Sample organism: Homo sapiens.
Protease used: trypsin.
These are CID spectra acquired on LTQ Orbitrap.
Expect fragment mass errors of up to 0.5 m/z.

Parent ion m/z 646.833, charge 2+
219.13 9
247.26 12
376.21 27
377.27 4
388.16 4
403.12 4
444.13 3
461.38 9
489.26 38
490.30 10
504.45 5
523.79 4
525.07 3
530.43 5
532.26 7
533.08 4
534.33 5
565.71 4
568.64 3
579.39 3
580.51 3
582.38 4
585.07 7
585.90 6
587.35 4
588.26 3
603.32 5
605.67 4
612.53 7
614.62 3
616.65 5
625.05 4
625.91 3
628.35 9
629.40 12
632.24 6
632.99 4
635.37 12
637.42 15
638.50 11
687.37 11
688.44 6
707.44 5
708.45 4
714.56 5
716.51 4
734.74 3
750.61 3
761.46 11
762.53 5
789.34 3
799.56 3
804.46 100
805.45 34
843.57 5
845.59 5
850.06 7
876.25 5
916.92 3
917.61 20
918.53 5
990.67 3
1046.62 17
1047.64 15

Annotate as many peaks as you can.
{"y5": 579.39, "y7 +GA": 707.44, "y8 +P": 804.46, "y9 +L": 917.61, "y10 +E": 1046.62, "b2 +FV": 247.26, "b3 +E": 376.21, "b4 +L": 489.26, "b7 +PGA": 714.56, "b8 +E": 843.57, "b9 +M[Oxidation]": 990.67, "a2": 219.13, "a4": 461.38, "b3 13C": 377.27, "b4 13C": 490.30, "y8 13C": 805.45, "y9 13C": 918.53}

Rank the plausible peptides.
#1 FVELPGAEM[Oxidation]GKV (confidence 99%)

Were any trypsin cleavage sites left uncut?
Uncut after K11; total 1.

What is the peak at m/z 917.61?
You are looking at y9 at m/z 917.61, which corresponds to the last 9 residues (LPGAEMGKV), charge 1+.

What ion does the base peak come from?
m/z 804.46 corresponds to y8, i.e. the last 8 residues (PGAEMGKV), charge 1+.